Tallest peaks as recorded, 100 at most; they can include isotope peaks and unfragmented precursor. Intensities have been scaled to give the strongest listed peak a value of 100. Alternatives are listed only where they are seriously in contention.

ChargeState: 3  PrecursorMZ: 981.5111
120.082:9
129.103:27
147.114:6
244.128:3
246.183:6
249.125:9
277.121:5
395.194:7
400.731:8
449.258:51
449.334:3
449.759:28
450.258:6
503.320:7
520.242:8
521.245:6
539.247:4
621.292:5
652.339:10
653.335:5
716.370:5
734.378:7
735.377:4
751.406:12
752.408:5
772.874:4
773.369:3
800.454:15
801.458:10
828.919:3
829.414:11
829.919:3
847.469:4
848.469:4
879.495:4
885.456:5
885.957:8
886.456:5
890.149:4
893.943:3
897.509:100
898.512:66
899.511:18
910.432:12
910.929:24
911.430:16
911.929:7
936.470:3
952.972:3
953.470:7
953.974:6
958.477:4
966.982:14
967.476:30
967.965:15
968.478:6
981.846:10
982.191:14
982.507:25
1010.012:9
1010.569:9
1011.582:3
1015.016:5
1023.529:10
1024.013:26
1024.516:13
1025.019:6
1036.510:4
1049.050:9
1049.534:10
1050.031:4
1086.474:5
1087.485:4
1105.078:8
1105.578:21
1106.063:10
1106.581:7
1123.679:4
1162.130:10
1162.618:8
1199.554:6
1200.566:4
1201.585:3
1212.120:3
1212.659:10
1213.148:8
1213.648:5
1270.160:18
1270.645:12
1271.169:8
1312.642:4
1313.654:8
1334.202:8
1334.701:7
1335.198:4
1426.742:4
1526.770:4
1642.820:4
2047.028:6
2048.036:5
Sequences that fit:
1. FEKDTILYFREMMDLLPPAESGIVK (very high, 99%)
Formula: C135H212N30O39S2
Precursor mass error: +4.9 ppm
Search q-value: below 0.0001
Precursor neutral mass: 2941.511 Da
Ions assigned:
* 147.114 = y1
* 246.183 = y2
* 503.320 = y5
* 800.454 = y8
* 400.731 = y8++
* 897.509 = y9
* 449.258 = y9++
* 1123.679 = y11
* 1105.078 = y19++
* 277.121 = b2
* 520.242 = b4
* 621.292 = b5
* 734.378 = b6
* 847.469 = b7
* 910.432 = b14++
* 966.982 = b15++
* 1023.529 = b16++
* 129.103 = y1-H2O
* 879.495 = y9-H2O
* 958.477 = y17-NH3++
* 716.370 = b6-H2O
* 1015.016 = b16-NH3++
* 249.125 = a2
* 244.128 = int(KD)
* 395.194 = int(PPAE)
* 539.247 = int(PPAESG)
* 120.082 = immonium F
* 449.759 = y9++ M+1
* 450.258 = y9++ M+2
* 521.245 = b4 M+1
* 735.377 = b6 M+1
* 801.458 = y8 M+1
* 848.469 = b7 M+1
* 898.512 = y9 M+1
* 899.511 = y9 M+2
* 910.929 = b14++ M+1
* 911.430 = b14++ M+2
* 911.929 = b14++ M+3
* 967.476 = b15++ M+1
* 1105.578 = y19++ M+1

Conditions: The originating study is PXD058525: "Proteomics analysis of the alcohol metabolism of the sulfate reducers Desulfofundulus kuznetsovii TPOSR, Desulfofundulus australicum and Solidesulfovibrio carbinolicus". Conditions of this sample: material: cells; genotype: wild type; treatment: electron donor: methanol; dose: 20 mM; medium: sulfate basal medium with cobalt and vitamin B12; time: mid-exponential phase. Proteolysis: trypsin. The instrument was Orbitrap Exploris 480, and the fragmentation method was HCD.